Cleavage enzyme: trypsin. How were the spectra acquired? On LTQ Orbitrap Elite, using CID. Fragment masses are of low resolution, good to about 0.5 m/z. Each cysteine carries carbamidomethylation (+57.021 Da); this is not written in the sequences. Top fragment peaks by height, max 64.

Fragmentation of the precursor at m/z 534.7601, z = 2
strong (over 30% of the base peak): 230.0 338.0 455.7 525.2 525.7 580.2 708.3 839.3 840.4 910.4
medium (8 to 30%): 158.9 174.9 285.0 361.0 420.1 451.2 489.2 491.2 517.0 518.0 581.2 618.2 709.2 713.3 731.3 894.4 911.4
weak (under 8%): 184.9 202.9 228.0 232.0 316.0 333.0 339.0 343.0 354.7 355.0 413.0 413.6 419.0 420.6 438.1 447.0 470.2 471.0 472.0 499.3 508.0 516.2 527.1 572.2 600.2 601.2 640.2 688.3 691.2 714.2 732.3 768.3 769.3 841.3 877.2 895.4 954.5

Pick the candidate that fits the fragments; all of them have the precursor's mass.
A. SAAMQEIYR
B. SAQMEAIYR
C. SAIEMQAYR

A

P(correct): 99%
Assignments: b2 at 158.9, y1 at 174.9, b3 at 230.0, y2 at 338.0, b4-H2O at 343.0, y5^2+ at 354.7, b4 at 361.0, y6^2+ at 420.1, y3 at 451.2, y7^2+ at 455.7, b5 at 489.2, y8^2+ at 491.2, p-H2O^2+ at 525.7, y4 at 580.2, y4 13C at 581.2, b6-H2O at 600.2, b6 at 618.2, y5-NH3 at 691.2, y5 at 708.3, y5 13C at 709.2, b7-H2O at 713.3, b7 at 731.3, b7 13C at 732.3, y6 at 839.3, y6 13C at 840.4, b8 at 894.4, b8 13C at 895.4, y7 at 910.4, y7 13C at 911.4